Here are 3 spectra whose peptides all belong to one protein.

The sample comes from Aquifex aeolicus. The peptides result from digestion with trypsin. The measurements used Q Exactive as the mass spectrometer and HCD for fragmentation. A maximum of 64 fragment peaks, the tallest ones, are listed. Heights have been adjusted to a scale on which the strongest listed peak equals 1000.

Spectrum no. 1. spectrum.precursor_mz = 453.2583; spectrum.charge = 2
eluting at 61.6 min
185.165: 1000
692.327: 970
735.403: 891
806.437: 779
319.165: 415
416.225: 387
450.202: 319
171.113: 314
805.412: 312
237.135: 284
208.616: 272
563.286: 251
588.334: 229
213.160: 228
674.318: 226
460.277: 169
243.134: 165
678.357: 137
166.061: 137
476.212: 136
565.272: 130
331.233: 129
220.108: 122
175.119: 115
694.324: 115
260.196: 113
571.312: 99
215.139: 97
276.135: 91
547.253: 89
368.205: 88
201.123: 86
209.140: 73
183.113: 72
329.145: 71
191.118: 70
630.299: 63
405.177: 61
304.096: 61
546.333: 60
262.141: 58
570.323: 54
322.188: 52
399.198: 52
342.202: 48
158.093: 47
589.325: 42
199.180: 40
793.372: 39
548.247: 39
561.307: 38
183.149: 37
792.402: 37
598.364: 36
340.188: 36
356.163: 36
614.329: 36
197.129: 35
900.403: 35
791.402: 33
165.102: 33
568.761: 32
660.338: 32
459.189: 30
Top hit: VAFQEALK
Reliability: 99%
Peaks accounted for: b2+ = 171.113 | y2+ = 260.196 | QEA internal = 329.145 | y3+ = 331.233 | y6++ = 368.205 | FQE internal = 405.177 | y4+ = 460.277 | AFQE internal = 476.212 | y5-H2O+ = 570.323 | y5-NH3+ = 571.312 | y5+ = 588.334 | y6+ = 735.403 | y7+ = 806.437
Likely also present: VIELMGDK (2+, m/z 452.74): b2+ = 213.160 | y2+ = 262.141 | b3+ = 342.202 | y4+ = 450.202 | y5+ = 563.286 | y6+ = 692.327 | y7+ = 805.412

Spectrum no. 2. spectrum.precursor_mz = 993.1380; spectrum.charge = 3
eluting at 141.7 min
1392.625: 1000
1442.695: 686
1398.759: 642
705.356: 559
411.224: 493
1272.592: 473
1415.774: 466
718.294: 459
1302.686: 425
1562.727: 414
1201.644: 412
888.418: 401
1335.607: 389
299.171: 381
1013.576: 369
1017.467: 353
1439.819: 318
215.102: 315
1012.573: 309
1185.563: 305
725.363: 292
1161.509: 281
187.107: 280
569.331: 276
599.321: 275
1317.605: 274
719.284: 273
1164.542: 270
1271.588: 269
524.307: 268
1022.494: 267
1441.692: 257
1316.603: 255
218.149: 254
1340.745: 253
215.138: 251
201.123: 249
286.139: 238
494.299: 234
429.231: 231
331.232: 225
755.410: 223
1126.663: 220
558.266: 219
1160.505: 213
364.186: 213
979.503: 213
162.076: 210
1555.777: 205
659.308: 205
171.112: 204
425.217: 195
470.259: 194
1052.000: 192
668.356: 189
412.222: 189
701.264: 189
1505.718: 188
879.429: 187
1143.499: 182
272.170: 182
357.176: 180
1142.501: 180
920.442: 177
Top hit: FAGPNAC[+57.0215]PPFTVGVGIGGNFEYC[+57.0215]AYLAK
Reliability: 99%
Peaks accounted for: y2-NH3+ = 201.123 | y2+ = 218.149 | y3+ = 331.232 | y4+ = 494.299 | b6+ = 558.266 | PPFTVG internal = 599.321 | y11-H2O++ = 659.308 | b7-NH3+ = 701.264 | b7+ = 718.294 | y6+ = 725.363 | y7+ = 888.418 | y8+ = 1017.467 | b11-H2O+ = 1142.501 | b11-NH3+ = 1143.499 | b11+ = 1160.505 | b11+ isotope = 1161.509 | y9+ = 1164.542 | b13+ = 1316.603 | y11-H2O+ = 1317.605 | y11+ = 1335.607 | y12+ = 1392.625 | y13+ = 1505.718 | y14+ = 1562.727
Likely also present: DVLTIGLSYTSQPFGEGAK (2+, m/z 992.01): b2+ = 215.102 | b4+ = 429.231 | y7+ = 705.356 | y9+ = 920.442 | y12+ = 1271.588 | y14+ = 1441.692

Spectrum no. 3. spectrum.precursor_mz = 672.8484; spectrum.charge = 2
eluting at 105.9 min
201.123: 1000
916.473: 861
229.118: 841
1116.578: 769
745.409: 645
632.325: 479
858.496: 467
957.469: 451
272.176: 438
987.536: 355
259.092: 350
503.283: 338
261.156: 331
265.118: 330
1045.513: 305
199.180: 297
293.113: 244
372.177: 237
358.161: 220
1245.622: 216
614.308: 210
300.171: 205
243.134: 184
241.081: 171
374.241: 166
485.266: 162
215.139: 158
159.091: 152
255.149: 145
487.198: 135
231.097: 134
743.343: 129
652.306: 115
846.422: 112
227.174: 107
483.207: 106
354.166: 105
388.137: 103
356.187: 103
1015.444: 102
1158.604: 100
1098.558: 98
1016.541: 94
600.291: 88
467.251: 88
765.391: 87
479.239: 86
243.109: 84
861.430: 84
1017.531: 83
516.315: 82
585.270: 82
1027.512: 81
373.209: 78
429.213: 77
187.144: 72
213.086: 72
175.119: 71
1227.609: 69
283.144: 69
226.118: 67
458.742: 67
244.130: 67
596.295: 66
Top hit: VEEELLEEINK
Reliability: 99%
Peaks accounted for: LL-CO internal = 199.180 | a2+ = 201.123 | EL-CO internal = 215.139 | LL internal = 227.174 | b2+ = 229.118 | EE-CO internal = 231.097 | EE-H2O internal = 241.081 | EL internal = 243.134 | y2-NH3+ = 244.130 | EE internal = 259.092 | y2+ = 261.156 | EEL-H2O internal = 354.166 | b3+ = 358.161 | EEL internal = 372.177 | y6++ = 373.209 | y3+ = 374.241 | EEE internal = 388.137 | y4+ = 503.283 | b5+ = 600.291 | y5+ = 632.325 | y6+ = 745.409 | y7+ = 858.496 | y8+ = 987.536 | y9-H2O+ = 1098.558 | y9+ = 1116.578 | y10-H2O+ = 1227.609 | y10+ = 1245.622

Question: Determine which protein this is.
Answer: Fumarate hydratase (Fumarase) (fumB, O67654).

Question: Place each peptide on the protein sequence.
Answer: VAFQEALK (30-37), FAGPNACPPFTVGVGIGGNFEYCAYLAK (178-205), VEEELLEEINK (224-234).

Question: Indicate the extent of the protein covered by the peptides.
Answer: 47/281 residues (17%).